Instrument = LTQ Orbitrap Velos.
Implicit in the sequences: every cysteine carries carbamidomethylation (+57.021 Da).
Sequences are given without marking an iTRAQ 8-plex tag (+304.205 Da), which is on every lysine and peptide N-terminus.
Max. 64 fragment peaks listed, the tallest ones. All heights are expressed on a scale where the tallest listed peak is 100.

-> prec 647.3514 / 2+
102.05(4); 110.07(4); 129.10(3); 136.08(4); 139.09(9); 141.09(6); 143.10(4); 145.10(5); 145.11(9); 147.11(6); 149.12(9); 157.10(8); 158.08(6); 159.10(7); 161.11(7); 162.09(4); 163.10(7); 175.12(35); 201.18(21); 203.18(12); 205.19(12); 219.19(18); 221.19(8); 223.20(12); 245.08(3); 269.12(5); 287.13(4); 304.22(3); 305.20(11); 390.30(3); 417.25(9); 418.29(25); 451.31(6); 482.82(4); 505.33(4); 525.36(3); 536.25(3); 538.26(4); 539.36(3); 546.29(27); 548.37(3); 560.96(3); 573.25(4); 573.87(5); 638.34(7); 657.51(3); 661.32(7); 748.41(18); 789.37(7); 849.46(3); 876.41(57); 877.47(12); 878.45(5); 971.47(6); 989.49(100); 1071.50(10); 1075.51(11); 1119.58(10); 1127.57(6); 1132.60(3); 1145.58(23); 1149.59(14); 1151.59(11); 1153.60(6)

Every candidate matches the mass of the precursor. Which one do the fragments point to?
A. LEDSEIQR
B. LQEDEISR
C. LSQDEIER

LSQDEIER (C).

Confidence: 99%
Assignments: [(102.05, "immonium E"), (175.12, "y1"), (287.13, "y2-NH3"), (390.30, "a1"), (417.25, "y3"), (418.29, "b1"), (505.33, "b2"), (546.29, "y4"), (638.34, "p-H2O 2+"), (661.32, "y5"), (748.41, "b4"), (789.37, "y6"), (849.46, "a5"), (876.41, "y7"), (877.47, "b5"), (1119.58, "b7")]